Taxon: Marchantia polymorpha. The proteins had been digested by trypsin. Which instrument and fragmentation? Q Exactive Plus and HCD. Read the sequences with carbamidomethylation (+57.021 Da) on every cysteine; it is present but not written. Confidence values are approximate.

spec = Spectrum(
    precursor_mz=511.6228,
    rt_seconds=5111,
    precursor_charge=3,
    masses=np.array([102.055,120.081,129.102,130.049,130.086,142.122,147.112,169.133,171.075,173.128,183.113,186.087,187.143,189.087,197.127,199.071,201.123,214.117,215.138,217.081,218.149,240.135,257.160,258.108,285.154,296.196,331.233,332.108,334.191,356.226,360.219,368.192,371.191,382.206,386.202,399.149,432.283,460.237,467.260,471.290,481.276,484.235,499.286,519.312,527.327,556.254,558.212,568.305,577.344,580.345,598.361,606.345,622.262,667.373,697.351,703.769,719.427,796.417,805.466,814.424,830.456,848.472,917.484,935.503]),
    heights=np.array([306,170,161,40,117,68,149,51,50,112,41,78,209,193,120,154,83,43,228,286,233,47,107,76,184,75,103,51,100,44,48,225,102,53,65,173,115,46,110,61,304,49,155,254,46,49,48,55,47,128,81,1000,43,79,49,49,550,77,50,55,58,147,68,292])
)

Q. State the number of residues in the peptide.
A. Residues: 16.

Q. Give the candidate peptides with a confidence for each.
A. LTVGGAVSELSSTIAK 0.99

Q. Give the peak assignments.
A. 102.06 -> E immonium, 129.10 -> y1-H2O, 130.09 -> y1-NH3, 147.11 -> y1, 171.08 -> internal ST-H2O, 186.09 -> internal GGA, 187.14 -> a2, 189.09 -> internal ST, 197.13 -> b2-H2O, 199.07 -> internal SE-H2O, 201.12 -> y2-NH3, 214.12 -> internal VGG, 215.14 -> b2, 217.08 -> internal SE, 218.15 -> y2, 285.15 -> internal VGGA, 296.20 -> b3-H2O, 331.23 -> y3, 360.22 -> y7(2+), 432.28 -> y4, 471.29 -> a6, 481.28 -> b6-H2O, 499.29 -> b6, 519.31 -> y5, 580.35 -> b7-H2O, 606.35 -> y6, 667.37 -> b8-H2O, 719.43 -> y7, 796.42 -> b9-H2O, 814.42 -> b9, 830.46 -> y8-H2O, 848.47 -> y8, 917.48 -> y9-H2O, 935.50 -> y9

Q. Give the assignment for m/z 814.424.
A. What appears at m/z 814.424 is b9, namely the first 9 residues (LTVGGAVSE), charge 1+.